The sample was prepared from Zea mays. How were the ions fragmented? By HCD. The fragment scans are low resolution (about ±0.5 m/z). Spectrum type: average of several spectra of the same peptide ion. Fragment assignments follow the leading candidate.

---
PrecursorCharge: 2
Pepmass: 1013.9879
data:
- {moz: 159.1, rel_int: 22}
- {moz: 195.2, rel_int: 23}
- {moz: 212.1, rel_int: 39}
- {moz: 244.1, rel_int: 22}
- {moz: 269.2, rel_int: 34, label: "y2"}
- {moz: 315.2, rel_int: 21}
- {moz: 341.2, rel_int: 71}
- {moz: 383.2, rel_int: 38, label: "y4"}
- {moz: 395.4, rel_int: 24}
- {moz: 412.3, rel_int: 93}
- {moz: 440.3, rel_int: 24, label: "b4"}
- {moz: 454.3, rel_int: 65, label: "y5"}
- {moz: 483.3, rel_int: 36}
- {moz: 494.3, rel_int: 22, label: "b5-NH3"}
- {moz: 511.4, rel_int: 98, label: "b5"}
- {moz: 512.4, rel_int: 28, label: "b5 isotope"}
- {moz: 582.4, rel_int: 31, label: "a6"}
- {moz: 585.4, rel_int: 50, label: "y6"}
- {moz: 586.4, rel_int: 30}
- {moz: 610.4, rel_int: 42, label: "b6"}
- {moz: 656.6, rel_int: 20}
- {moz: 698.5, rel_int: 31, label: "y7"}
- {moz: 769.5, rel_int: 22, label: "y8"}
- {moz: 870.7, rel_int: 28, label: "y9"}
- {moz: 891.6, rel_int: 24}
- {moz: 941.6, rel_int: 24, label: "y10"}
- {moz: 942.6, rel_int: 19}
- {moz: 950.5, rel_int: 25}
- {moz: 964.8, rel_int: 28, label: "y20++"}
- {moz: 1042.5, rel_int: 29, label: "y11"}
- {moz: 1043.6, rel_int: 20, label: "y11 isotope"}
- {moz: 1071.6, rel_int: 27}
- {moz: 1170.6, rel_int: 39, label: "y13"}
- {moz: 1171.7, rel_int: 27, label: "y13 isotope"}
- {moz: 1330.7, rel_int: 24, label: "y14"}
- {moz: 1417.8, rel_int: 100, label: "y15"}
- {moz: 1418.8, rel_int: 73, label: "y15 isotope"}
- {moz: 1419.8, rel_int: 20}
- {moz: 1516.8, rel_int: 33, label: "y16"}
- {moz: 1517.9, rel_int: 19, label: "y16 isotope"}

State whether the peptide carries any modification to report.
Yes. Modification(s): carbamidomethylation on C8.

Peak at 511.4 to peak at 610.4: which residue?
A gap of 99.0 fits valine (V), residue mass 99.1.

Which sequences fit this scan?
VPNEAVSC(cam)GATATALMAGGHL (confident, 99%)